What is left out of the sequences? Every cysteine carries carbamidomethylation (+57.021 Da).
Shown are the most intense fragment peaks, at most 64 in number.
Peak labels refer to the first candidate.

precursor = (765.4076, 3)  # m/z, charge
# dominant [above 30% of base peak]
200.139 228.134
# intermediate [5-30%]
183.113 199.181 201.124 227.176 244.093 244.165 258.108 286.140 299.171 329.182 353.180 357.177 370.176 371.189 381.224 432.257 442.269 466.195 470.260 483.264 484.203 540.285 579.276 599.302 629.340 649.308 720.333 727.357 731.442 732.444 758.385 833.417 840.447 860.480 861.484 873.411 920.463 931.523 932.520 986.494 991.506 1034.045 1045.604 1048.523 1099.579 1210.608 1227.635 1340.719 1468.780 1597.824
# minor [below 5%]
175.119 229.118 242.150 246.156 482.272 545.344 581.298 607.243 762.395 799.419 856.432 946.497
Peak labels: 244.165: y2 +PK; 381.224: y3 +H; 482.272: y4 +T; 629.340: y5 +F; 758.385: y6 +E; 873.411: y7 +D; 986.494: y8 +I; 1099.579: y9 +L; 1227.635: y10 +Q; 1340.719: y11 +I; 1468.780: y12 +Q; 1597.824: y13 +E; 799.419: y13++; 1034.045: y18++; 228.134: b2 +NI; 299.171: b3 +A; 1210.608: y10-NH3; 200.139: a2; 199.181: internal LI-CO; 201.124: internal DL-CO; 227.176: internal LI; 229.118: internal DL; 242.150: internal QI; 244.093: internal AGD; 258.108: internal EQ; 286.140: internal GDL; 357.177: internal IAGD; 470.260: internal QLID
Proposed sequence: NIAGDLIEQIQLIDEFTHPK - almost certain
Formula: C103H164N26O33
Error: +2.4 ppm
Species: Psylliodes chrysocephalus
Observed mass: 2293.201 Da
Residues whose order the peaks leave open: N1-I2, G4-I7, P19-K20

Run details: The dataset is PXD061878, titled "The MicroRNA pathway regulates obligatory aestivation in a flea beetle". This sample is of Psylliodes chrysocephalus origin. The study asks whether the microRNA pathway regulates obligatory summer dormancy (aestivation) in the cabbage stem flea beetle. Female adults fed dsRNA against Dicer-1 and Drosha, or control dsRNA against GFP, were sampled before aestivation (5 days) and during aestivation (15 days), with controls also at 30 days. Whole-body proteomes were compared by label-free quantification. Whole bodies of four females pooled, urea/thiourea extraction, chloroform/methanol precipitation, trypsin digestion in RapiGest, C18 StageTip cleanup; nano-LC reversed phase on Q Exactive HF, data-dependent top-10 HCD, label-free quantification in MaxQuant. Experimental condition: material: whole body, adult females (pool of 4). For digestion, trypsin was used. Precursor fragmentation: HCD.